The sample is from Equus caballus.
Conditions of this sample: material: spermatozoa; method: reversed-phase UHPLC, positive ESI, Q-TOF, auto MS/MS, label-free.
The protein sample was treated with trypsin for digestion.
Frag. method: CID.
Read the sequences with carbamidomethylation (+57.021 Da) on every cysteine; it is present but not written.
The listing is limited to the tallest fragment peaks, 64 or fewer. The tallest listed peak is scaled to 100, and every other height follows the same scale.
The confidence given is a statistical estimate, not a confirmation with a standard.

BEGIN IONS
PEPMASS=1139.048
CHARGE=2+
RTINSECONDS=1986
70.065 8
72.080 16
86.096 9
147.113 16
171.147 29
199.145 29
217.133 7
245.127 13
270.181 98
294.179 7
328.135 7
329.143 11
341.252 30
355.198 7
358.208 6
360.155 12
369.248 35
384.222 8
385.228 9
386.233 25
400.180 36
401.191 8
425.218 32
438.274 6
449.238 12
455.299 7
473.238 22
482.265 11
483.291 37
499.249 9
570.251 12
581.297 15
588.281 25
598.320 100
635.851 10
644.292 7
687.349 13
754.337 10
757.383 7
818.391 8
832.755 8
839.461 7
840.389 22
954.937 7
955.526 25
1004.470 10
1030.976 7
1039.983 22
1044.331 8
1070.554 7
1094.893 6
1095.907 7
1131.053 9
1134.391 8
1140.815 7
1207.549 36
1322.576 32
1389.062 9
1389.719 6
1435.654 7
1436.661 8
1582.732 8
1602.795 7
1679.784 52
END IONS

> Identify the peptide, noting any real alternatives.
VVAVNDPFIDPEYMVYMFK
Certainty: 99%
Other contenders: none close

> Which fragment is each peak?
imm(P) 70.065, imm(V) 72.080, imm(L/I) 86.096, y1 147.113, a2 171.147, b2 199.145, internal-PF-CO 217.133, internal-PF 245.127, b3 270.181, y2 294.179, internal-VND 329.143, a4 341.252, internal-DPF 360.155, b4 369.248, internal-VAVN 384.222, internal-AVND 400.180, y3 425.218, a5 455.299, internal-DPFI 473.238, b5 483.291, b6-NH3 581.297, y4 588.281, b6 598.320, y5 687.349, y6 818.391, y13++ 840.389, y15++ 954.937, b9 955.526, y16++ 1004.470, y17-H2O++ 1030.976, y17++ 1039.983, b10 1070.554, y9 1207.549, y10 1322.576, y11 1435.654, y11 isotope 1436.661, y12 1582.732, y13 1679.784